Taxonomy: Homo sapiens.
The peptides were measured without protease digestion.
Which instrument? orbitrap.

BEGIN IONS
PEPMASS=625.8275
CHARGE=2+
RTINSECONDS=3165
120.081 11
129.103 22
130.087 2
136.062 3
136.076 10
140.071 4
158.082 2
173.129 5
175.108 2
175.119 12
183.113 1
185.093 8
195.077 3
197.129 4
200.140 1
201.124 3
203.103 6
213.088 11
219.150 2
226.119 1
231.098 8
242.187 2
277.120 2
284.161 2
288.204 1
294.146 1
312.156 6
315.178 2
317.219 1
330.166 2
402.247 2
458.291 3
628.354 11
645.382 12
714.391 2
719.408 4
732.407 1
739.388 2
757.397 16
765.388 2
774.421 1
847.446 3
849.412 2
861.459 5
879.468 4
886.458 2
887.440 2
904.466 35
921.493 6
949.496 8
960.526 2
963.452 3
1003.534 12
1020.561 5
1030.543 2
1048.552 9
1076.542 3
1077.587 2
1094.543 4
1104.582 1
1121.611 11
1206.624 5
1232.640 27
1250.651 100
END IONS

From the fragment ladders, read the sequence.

The precursor has m/z 625.8275 and charge 2+, which gives a neutral mass of 1249.640 Da.

y series from the C-terminal end, starting value H2O + H+ (19.018):
y1 175.119: +156.101 = R
y2 288.204: +113.085 = L/I
y3 402.247: +114.043 = N
y5 645.382: +243.135 = a gap consistent with D + K, or R + S
y6 774.421: +129.039 = E
y7 921.493: +147.072 = F
y8 1020.561: +99.068 = V
y9 1121.611: +101.050 = T
Spacing between the final y ion and MH+: 129.04 = E

Series: b; read from: N-terminus; start: a proton (1.007):
b2 231.098: +230.091 = a gap consistent with E + T, or M + V
b3 330.166: +99.068 = V
b(n) 849.412: +519.246 = a stretch that the mass alone does not identify
b(n) 963.452: +114.040 = N
b(n) 1076.542: +113.090 = L/I
Subtract the last b ion from the whole peptide (MH+, less water): 156.10 = R

Result: ETVFE[243.135 Da]NLR, incomplete where a mass is shown. Mass does not tell L from I, so L stands for either.

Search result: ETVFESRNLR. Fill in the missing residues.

- SR: calculated 243.133, observed 243.135
Total: 1249.641 Da calculated, 1249.640 Da from the precursor.

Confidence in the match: confident
Peak assignments: y1 = 175.119, y2 = 288.204, y3 = 402.247, y5 = 645.382, y6 = 774.421, y7 = 921.493, y8 = 1020.561, y9 = 1121.611, b2 = 231.098, b3 = 330.166, b7 = 849.412, b8 = 963.452, b9 = 1076.542, y5-NH3 = 628.354, y6-NH3 = 757.397, y7-NH3 = 904.466, y8-NH3 = 1003.534, y9-NH3 = 1104.582, b2-H2O = 213.088, b3-H2O = 312.156, a2 = 203.103, a9 = 1048.552, parent = 1250.651, immonium F = 120.081